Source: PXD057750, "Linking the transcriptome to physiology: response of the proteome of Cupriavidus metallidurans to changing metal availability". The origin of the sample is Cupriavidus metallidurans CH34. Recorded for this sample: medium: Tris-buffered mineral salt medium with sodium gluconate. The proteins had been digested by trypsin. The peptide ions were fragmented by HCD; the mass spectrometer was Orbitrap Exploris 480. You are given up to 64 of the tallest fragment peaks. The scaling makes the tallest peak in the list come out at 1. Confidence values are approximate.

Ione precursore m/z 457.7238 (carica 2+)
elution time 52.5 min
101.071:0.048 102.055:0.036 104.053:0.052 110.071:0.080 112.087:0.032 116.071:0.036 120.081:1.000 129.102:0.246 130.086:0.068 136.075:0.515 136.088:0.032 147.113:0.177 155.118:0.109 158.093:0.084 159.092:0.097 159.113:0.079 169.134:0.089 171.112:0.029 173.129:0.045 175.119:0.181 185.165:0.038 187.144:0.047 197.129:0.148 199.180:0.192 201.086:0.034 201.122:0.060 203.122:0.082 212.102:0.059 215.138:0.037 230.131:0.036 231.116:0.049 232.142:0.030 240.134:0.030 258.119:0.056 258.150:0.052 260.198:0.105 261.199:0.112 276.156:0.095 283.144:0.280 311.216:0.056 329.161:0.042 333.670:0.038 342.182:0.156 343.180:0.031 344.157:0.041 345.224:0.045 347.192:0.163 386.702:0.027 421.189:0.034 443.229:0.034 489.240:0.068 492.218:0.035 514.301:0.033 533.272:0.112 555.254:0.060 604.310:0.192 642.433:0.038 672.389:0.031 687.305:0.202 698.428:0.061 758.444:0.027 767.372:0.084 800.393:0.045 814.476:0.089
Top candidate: FYAWAEK - near certain, 99%
Modified residues: none | Chemical formula: C46H59N9O11 | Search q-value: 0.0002 | Protein: Glycoside-hydrolase family GH114 TIM-barrel domain-containing protein (pelA, Q1LFQ4) | Position in protein: 359-365 | Protein's organism: Cupriavidus metallidurans | Stretches of unproven order: none
Peaks accounted for: 102.055 immonium E; 120.081 immonium F; 129.102 y1-H2O; 130.086 y1-NH3; 136.075 immonium Y; 147.113 y1; 159.092 immonium W; 201.086 internal AE; 276.156 y2; 283.144 a2; 329.161 internal AWA; 347.192 y3; 421.189 internal YAW; 533.272 y4; 604.310 y5; 767.372 y6